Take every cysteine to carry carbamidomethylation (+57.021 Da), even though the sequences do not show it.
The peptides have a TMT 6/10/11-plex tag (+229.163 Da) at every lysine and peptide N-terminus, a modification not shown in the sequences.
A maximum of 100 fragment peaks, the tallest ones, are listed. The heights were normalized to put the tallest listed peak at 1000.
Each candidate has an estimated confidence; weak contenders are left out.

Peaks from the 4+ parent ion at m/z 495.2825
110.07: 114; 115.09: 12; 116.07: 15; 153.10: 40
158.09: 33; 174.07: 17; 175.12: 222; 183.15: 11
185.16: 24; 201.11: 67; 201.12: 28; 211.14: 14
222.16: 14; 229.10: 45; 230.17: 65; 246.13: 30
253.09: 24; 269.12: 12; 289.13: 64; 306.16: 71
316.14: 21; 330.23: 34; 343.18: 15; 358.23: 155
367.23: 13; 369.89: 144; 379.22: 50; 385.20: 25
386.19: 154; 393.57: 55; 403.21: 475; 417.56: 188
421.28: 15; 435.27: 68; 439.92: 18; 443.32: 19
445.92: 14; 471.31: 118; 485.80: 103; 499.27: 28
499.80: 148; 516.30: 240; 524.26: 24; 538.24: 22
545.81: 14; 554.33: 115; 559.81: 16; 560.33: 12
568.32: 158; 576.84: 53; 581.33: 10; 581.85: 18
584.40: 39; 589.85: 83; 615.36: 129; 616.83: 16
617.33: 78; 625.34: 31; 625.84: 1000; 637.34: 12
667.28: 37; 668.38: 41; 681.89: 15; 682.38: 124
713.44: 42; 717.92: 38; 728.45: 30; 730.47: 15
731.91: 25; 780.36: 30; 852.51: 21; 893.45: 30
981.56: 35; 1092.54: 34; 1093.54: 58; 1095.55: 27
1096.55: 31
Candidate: QILEREHDLVLPMR 99%
Calculated mass: 1977.1033 Da; Precursor error: -1.2 ppm; Share of listed intensity explained: 77%; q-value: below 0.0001; Source protein: Fatty acid synthase (Fasn, P19096); Taxon: Mus musculus; Order not fixed by the main ion series: none
Ion assignments:
175.12: y1
306.16: y2
403.21: y3
516.30: y4
615.36: y5
728.45: y6
358.23: b1
471.31: b2
584.40: b3
713.44: b4
435.27: b5 2+
499.80: b6 2+
568.32: b7 2+
379.22: b7 3+
625.84: b8 2+
417.56: b8 3+
682.38: b9 2+
731.91: b10 2+
158.09: y1-NH3
289.13: y2-NH3
385.20: y3-H2O
386.19: y3-NH3
499.27: y4-NH3
1092.54: y9-NH3
852.51: b5-NH3
981.56: b6-NH3
559.81: b7-NH3 2+
616.83: b8-H2O 2+
617.33: b8-NH3 2+
330.23: a1
443.32: a2
183.15: internal-LP-CO
201.11: internal-PM-CO
211.14: internal-LP
229.10: internal-PM
253.09: internal-HD
538.24: internal-REHD
110.07: imm(H)
230.17: cleaved tag

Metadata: Sample origin: Mus musculus. Sample details: strain: C57BL/6J background; material: hippocampus; time: postnatal day 20; extract: total proteome (phospho-enrichment flow-through), high-pH reversed-phase fraction; tmt mix: 5 control and 5 Ndr1/2 double knockout hippocampi; fraction: high-pH fraction 4. The digest was prepared with trypsin. Data were collected with HCD fragmentation on Orbitrap Eclipse.